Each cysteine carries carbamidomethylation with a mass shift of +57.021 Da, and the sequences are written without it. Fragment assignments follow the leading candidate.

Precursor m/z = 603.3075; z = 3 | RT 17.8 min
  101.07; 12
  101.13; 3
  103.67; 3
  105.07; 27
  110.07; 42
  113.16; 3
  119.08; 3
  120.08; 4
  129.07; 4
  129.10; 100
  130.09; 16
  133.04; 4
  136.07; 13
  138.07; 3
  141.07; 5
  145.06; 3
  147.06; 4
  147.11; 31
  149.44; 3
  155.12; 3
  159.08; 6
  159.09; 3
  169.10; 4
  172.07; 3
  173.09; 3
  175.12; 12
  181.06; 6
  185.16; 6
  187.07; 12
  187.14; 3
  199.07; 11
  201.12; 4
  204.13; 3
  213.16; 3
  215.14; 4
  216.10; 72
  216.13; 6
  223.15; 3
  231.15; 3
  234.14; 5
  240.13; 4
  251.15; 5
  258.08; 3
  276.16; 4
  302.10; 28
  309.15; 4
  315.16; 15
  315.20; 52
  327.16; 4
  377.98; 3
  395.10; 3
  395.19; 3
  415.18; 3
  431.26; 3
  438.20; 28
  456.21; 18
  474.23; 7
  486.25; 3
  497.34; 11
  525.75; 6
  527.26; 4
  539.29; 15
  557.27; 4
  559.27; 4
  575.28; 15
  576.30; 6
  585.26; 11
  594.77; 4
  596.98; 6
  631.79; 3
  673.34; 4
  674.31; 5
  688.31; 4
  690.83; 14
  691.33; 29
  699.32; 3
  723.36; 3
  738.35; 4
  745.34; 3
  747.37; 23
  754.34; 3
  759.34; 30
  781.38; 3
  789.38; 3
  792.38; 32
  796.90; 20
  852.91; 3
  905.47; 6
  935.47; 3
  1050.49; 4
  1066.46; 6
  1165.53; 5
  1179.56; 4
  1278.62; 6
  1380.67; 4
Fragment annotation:
* 101.07 = Q immonium
* 129.10 = y1-H2O
* 130.09 = y1-NH3
* 136.07 = Y immonium
* 147.11 = y1
* 199.07 = b2-NH3
* 201.12 = y2-NH3
* 216.10 = b2
* 315.16 = b3
* 315.20 = y3
* 525.75 = y9++
* 559.27 = y5
* 688.31 = y6
* 690.83 = y12++
* 738.35 = b13-H2O++
* 747.37 = b13++
* 759.34 = y7
* 796.90 = y14++
* 1050.49 = y9
* 1165.53 = y10
* 1380.67 = y12
Top candidate: SQVLSKDYKAEEDPAK [high, 99%]
Formula: C78H126N20O29 | Error: +0.4 ppm | Cleavages seen: 10 of 15 | Protein match: Phosphatidylinositol transfer protein alpha isoform (PITPNA, Q00169) | Protein positions: 147-162 | Taxon: Homo sapiens | Precursor neutral mass: 1806.901 Da | Stretches of unproven order: S1-Q2, S5-K6, Y8-K9, E12-D13, P14-A15

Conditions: Origin (species): Homo sapiens. Conditions of this sample: material: ejaculated spermatozoa. Digested with trypsin. Fragmentation by HCD.